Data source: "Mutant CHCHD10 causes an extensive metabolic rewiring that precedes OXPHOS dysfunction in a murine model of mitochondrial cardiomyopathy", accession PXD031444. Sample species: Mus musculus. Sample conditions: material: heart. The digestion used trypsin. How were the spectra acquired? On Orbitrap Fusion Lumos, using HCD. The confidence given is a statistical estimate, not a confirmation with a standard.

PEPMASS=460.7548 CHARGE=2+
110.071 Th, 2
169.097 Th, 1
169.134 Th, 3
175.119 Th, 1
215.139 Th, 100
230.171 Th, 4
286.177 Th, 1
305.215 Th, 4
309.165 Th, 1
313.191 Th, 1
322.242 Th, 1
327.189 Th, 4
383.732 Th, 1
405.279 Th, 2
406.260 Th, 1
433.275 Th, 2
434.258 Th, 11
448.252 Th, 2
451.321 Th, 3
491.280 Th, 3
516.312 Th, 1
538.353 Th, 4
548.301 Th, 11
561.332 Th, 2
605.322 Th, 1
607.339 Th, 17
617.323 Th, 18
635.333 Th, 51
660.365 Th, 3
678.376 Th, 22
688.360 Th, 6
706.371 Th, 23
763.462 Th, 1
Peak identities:
| m/z | ion |
|---|---|
| 169.10 | internal AP |
| 215.14 | y2 |
| 286.18 | y3 |
| 305.22 | cleaved tag |
| 406.26 | a1 |
| 434.26 | b1 |
| 491.28 | b2 |
| 548.30 | b3 |
| 607.34 | a4 |
| 617.32 | b4-H2O |
| 635.33 | b4 |
| 678.38 | a5 |
| 688.36 | b5-H2O |
| 706.37 | b5 |
ID: (tmtpro)-EGGSAPV
Conf.: almost certain, 98%
PTMs: a TMTpro tag on the N-terminus
Monoisotopic mass: 919.4936 Da
Intensity explained: 87%
Backbone bonds with an ion: 5 of 6
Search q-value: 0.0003
Precursor neutral mass: 919.495 Da